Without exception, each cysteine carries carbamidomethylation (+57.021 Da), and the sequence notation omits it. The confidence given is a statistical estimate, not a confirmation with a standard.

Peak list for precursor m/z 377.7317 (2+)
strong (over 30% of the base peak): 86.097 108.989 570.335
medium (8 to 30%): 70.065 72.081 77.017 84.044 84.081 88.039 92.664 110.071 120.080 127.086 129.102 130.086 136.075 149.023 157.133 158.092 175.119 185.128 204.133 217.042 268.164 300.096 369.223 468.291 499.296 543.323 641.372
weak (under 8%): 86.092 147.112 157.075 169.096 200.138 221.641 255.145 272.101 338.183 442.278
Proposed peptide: LAAGPGIR [0.99]
Modified residues: none
Molecular formula: C33H59N11O9
Calculated monoisotopic mass: 753.4497 Da
Explained intensity: 47%
Bond coverage: 5 of 7
From protein: Attractin (ATRN, O75882)
Position in protein: 658-665
Species: Homo sapiens
Neutral mass: 753.449 Da
Stretches of unproven order: P5-I7
Peak assignments:
ion	m/z
y1	175.119
y4	442.278
y4^2	221.641
y5	499.296
y6	570.335
y7	641.372
b2	185.128
y1-NH3	158.092
a2	157.133
precursor-NH3^2	369.223
int. PGI	268.164
P immonium	70.065
L/I immonium	86.097

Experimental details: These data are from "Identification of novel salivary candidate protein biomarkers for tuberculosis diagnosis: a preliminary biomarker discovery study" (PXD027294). Organism of origin: Homo sapiens. The sample: material: saliva. Digestion was done with trypsin. Instrument: Q Exactive (fragmentation by HCD).